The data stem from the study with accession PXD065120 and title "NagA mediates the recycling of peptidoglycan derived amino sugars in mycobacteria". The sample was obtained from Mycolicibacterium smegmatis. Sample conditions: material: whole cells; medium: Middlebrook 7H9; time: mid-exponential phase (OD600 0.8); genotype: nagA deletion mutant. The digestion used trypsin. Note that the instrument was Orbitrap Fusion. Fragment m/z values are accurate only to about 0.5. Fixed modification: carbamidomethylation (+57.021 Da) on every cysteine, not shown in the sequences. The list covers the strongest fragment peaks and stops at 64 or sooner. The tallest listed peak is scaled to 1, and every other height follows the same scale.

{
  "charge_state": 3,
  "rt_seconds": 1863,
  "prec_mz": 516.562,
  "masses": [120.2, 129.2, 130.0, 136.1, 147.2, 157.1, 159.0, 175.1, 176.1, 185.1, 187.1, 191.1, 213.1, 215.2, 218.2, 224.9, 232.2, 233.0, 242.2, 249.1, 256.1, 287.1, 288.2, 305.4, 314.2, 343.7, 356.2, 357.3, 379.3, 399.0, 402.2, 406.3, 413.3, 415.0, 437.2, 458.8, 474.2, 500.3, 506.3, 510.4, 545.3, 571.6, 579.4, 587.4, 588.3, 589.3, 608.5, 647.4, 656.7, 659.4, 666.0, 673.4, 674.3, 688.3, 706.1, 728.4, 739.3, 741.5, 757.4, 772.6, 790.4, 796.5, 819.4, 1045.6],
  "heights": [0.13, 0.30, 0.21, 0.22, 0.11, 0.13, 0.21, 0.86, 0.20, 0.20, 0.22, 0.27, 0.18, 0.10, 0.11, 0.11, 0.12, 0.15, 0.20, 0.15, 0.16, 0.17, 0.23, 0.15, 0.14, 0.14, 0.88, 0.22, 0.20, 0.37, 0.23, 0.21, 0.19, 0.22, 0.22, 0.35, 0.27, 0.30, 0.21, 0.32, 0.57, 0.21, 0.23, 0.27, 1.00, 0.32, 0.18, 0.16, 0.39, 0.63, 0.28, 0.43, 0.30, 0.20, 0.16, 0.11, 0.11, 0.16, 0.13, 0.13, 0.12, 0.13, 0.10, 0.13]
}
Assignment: M(ox)EEMTNHAAGWVR (likely); MEEM(ox)TNHAAGWVR (unlikely)
Too few site-determining ions to place the modification firmly.
Species: Mycolicibacterium smegmatis
Marked peaks for the first candidate: y(1)-18 at 157.1, immonium W at 159.0, y(1) at 175.1, a(2) at 249.1, y(2)-18 at 256.1, y(7)(2+) at 399.0, b(3) at 406.3, y(9)(2+) at 506.3, y(5) at 588.3, y(5)+i at 589.3, y(6) at 659.4, y(7) at 796.5